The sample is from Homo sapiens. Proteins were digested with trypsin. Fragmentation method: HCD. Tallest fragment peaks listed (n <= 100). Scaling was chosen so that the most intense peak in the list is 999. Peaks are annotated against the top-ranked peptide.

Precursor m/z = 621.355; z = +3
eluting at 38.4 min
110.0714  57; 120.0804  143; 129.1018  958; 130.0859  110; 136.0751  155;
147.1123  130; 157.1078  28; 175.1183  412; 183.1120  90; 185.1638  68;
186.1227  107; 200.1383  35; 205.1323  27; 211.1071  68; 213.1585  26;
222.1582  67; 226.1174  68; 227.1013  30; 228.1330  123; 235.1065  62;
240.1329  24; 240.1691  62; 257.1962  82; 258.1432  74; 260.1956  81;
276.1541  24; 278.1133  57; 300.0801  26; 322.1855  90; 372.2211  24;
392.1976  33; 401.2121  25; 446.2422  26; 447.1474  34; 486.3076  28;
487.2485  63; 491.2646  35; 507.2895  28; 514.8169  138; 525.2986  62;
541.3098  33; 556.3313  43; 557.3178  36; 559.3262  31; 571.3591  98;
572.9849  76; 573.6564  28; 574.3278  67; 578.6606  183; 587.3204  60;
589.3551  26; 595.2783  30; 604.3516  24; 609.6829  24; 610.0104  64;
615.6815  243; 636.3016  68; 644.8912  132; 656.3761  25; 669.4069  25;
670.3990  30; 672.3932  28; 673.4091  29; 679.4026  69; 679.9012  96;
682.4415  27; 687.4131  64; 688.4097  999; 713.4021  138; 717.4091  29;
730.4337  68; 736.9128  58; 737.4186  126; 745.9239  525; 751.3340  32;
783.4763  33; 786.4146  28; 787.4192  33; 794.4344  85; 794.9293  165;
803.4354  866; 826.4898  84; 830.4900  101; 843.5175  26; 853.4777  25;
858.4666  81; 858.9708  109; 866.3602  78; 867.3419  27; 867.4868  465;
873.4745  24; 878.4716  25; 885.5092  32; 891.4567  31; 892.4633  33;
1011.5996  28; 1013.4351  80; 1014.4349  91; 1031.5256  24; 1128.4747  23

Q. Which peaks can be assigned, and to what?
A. [(120.0804, "F immonium"), (129.1018, "b2++"), (157.1078, "y1-H2O"), (175.1183, "y1"), (186.1227, "internal GK"), (228.1330, "internal LGG"), (235.1065, "internal SF"), (240.1691, "b2-NH3"), (257.1962, "b2"), (372.2211, "b3"), (486.3076, "y9++"), (487.2485, "b4"), (514.8169, "y10++"), (571.3591, "y11++"), (578.6606, "y16+++"), (615.6815, "parent-NH3+++"), (644.8912, "y12++"), (656.3761, "y6-NH3"), (673.4091, "y6"), (679.4026, "y13-H2O++"), (679.9012, "y13-NH3++"), (688.4097, "y13++"), (713.4021, "y7-NH3"), (730.4337, "y7"), (736.9128, "y14-H2O++"), (745.9239, "y14++"), (794.4344, "y15-H2O++"), (794.9293, "y15-NH3++"), (803.4354, "y15++"), (826.4898, "y8-NH3"), (843.5175, "y8"), (858.9708, "y16-NH3++"), (867.4868, "y16++"), (891.4567, "b8"), (892.4633, "b8 isotope"), (1011.5996, "y10-NH3")]

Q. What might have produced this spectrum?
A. KKDDSFLGKLGGTLARR
Confidence: 0.99